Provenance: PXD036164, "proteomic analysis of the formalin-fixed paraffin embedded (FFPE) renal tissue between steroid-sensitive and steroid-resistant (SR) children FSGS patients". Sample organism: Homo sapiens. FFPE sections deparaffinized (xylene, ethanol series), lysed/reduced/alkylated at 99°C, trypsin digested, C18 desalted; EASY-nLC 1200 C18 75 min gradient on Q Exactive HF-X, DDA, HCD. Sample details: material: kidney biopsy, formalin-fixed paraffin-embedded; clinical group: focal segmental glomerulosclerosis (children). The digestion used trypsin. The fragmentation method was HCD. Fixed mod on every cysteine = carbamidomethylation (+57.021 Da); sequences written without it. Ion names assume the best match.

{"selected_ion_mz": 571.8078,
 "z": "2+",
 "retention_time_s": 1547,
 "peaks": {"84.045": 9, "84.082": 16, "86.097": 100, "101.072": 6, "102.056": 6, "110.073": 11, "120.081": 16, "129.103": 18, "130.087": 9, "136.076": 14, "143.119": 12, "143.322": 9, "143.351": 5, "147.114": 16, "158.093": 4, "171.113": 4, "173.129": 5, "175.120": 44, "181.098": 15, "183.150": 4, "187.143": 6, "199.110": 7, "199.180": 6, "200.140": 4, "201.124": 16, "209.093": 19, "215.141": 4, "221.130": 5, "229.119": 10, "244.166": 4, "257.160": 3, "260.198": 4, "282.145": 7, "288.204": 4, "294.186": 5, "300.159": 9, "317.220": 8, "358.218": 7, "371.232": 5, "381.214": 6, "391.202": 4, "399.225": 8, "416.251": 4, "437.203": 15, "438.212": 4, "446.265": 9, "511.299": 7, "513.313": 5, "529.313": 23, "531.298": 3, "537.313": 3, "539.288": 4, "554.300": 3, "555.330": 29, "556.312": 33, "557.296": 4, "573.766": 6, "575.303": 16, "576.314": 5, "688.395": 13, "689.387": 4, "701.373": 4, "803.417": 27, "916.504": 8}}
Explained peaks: y1 +K (147.11), y2 +I (260.20), y3 +G (317.22), y4 +E (446.27), y5 +E (575.30), y6 +I (688.40), y7 +D (803.42), y8 +I (916.50), y1-H2O (129.10), y1-NH3 (130.09), y5-H2O (557.30), b2-H2O (209.09), b4-H2O (437.20), a1 (102.06), a2 (199.11), internal EGI-H2O (282.15), internal EGI (300.16), imm. E-H2O (84.05), imm. K-NH3 (84.08), imm. L/I (86.10)
Proposed peptide: EPIDIEEGIK
Est. probability: 99%
Modified residues: none
Chemical formula: C50H83N11O19
Matched intensity: 45%
Cleavages seen: 8 of 9
Protein match: Succinate--CoA ligase [ADP-forming] subunit beta, mitochondrial (SUCLA2, Q9P2R7)
Protein positions: 206-215
Stretches of unproven order: E1-P2